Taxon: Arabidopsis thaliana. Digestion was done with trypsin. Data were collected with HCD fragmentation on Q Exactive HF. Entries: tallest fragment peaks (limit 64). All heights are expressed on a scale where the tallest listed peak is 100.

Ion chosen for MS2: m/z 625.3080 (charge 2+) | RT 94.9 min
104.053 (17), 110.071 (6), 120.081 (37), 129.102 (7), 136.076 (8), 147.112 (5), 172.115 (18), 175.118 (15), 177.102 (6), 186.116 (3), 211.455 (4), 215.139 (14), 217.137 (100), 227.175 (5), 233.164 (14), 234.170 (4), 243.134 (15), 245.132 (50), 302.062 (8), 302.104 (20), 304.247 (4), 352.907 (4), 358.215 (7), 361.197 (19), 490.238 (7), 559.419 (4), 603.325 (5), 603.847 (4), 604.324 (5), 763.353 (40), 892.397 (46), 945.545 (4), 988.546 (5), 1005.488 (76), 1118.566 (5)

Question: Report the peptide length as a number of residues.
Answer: 9 residues in total.

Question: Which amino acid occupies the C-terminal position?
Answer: It is arginine (R).

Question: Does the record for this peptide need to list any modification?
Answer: Yes. On the peptide: carbamidomethylation on C5.

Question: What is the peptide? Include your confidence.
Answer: {"MLLEC(cam)LEWR": "99%"}

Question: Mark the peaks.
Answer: Imm-M at 104.05 | y1+ at 175.12 | LE-CO internal at 215.14 | a2+ at 217.14 | LL internal at 227.18 | LE internal at 243.13 | b2+ at 245.13 | b3+ at 358.22 | y2+ at 361.20 | y3+ at 490.24 | y4+ at 603.33 | y5+ at 763.35 | y6+ at 892.40 | y7+ at 1005.49 | y8+ at 1118.57

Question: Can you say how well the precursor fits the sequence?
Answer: The theoretical m/z is 625.3070, which gives an error of +1.6 ppm.

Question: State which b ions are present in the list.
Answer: b2 and b3.